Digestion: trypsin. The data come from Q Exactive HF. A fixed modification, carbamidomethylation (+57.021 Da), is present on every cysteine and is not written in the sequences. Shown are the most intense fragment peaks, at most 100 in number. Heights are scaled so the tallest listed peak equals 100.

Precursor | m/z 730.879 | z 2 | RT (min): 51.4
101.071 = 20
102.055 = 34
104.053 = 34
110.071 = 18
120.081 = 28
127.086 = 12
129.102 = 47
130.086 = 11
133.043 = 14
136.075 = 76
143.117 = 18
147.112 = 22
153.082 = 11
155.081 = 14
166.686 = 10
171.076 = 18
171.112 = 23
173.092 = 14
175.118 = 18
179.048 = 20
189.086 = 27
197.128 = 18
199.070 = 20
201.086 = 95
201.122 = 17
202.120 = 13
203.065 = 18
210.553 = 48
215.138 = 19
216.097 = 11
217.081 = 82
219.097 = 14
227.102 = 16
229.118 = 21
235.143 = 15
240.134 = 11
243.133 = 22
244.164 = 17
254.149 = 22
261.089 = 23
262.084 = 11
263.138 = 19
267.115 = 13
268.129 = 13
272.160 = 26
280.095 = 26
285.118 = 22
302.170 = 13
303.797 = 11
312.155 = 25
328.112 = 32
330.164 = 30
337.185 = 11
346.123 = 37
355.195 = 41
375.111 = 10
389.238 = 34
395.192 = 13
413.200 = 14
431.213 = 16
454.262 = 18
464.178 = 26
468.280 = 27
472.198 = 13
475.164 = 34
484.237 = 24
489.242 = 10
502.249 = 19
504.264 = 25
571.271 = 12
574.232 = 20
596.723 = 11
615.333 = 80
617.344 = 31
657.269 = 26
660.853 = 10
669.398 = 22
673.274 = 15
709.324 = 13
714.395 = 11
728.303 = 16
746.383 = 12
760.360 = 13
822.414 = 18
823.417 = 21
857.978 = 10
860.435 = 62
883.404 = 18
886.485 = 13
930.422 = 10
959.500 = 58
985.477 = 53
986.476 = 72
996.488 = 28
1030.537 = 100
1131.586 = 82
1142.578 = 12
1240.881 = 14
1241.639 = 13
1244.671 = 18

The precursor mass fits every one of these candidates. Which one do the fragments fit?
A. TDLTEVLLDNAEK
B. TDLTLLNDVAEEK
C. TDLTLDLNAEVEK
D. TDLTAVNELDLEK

Option D: TDLTAVNELDLEK. Matched b and y ions per candidate: 7 for A, 7 for B, 8 for C and 14 for D.

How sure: 0.99
Interpreted peaks: y1 at 147.112 | y3 at 389.238 | y4 at 504.264 | y5 at 617.344 | y6 at 746.383 | y7 at 860.435 | y8 at 959.500 | y9 at 1030.537 | y10 at 1131.586 | y11 at 1244.671 | b2 at 217.081 | b3 at 330.164 | b4 at 431.213 | b5 at 502.249 | y1-H2O at 129.102 | y1-NH3 at 130.086 | b2-H2O at 199.070 | b3-H2O at 312.155 | b4-H2O at 413.200 | b5-H2O at 484.237 | a2 at 189.086 | a3 at 302.170 | TAV-H2O internal at 254.149 | TAV internal at 272.160 | immonium E at 102.055